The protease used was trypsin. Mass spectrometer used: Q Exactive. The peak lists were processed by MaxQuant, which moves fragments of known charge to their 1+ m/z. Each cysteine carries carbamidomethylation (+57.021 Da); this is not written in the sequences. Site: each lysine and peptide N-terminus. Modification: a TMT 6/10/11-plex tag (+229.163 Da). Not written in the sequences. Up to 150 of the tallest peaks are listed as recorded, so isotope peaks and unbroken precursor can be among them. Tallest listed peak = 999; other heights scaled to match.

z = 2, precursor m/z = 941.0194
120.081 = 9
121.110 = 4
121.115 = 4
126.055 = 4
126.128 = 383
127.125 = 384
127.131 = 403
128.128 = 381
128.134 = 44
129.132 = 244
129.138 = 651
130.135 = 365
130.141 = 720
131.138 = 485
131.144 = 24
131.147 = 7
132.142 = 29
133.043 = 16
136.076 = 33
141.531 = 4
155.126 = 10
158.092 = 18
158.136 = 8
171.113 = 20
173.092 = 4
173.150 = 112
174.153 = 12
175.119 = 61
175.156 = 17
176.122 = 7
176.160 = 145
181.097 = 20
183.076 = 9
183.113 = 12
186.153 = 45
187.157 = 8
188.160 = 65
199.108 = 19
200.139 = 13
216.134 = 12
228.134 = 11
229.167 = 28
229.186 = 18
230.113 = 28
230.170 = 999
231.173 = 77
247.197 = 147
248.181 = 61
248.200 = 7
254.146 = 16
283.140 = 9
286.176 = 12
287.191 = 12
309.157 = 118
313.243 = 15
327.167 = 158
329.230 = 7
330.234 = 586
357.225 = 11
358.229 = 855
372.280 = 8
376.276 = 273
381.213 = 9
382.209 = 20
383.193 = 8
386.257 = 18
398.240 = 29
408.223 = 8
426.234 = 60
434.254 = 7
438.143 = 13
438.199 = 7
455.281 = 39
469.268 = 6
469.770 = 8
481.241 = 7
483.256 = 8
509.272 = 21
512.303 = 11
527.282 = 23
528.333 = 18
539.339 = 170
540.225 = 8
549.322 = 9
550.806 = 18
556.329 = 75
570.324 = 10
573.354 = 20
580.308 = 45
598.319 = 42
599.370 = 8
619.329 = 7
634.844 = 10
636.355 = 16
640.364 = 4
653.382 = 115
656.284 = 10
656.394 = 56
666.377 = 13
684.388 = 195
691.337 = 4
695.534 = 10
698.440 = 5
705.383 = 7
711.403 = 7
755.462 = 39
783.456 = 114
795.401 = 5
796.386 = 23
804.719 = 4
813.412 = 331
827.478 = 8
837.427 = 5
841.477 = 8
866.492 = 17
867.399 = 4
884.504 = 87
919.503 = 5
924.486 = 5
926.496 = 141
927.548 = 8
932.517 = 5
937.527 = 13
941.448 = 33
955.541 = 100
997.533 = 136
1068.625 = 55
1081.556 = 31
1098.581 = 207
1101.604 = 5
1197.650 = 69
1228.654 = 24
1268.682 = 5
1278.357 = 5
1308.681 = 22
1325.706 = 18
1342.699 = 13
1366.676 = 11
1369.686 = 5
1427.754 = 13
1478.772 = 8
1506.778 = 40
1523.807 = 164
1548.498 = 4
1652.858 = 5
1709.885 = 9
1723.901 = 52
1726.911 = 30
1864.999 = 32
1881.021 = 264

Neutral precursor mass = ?
1880.024 Da, where the mass equals 2 times (m/z − 1.00728).

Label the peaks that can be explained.
376.276 y1 +K; 539.339 y2 +Y; 653.382 y3 +N; 813.412 y4 +C; 926.496 y5 +I; 997.533 y6 +A; 1098.581 y7 +T; 1197.650 y8 +V; 1325.706 y9 +Q; 1523.807 y11 +PT; 358.229 b1 +Q; 455.281 b2 +P; 556.329 b3 +T; 684.388 b4 +Q; 783.456 b5 +V; 884.504 b6 +T; 955.541 b7 +A; 1068.625 b8 +I; 1228.654 b9 +C; 1342.699 b10 +N; 636.355 y3-NH3; 795.401 y4-H2O; 796.386 y4-NH3; 1081.556 y7-NH3; 1308.681 y9-NH3; 1506.778 y11-NH3; 666.377 b4-H2O; 866.492 b6-H2O; 937.527 b7-H2O; 330.234 a1; 528.333 a3; 656.394 a4; 755.462 a5; 927.548 a7; 1881.021 prec; 171.113 internal-PT-CO; 173.092 internal-TA; 181.097 internal-PT-H2O; 199.108 internal-PT; 200.139 internal-QV-CO; 228.134 internal-QV; 230.113 internal-TQ; 286.176 internal-TAI; 309.157 internal-PTQ-H2O; 327.167 internal-PTQ; 426.234 internal-PTQV; 438.143 internal-CNY; 527.282 internal-PTQVT; 598.319 internal-PTQVTA; 133.043 imm C(cam); 136.076 imm Y; 230.170 intact tag; 126.128 tag reporter; 127.125 tag reporter; 127.131 tag reporter; 128.128 tag reporter; 128.134 tag reporter; 129.132 tag reporter; 129.138 tag reporter; 130.135 tag reporter; 130.141 tag reporter; 131.138 tag reporter; 131.144 tag reporter; 131.147 tag reporter; 132.142 tag reporter M+1; 231.173 intact tag M+1

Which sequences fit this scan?
- QPTQVTAICNYK, 99%

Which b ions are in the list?
b1, b2, b3, b4, b5, b6, b7, b8, b9 and b10.

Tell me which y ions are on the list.
y1, y2, y3, y4, y5, y6, y7, y8, y9 and y11.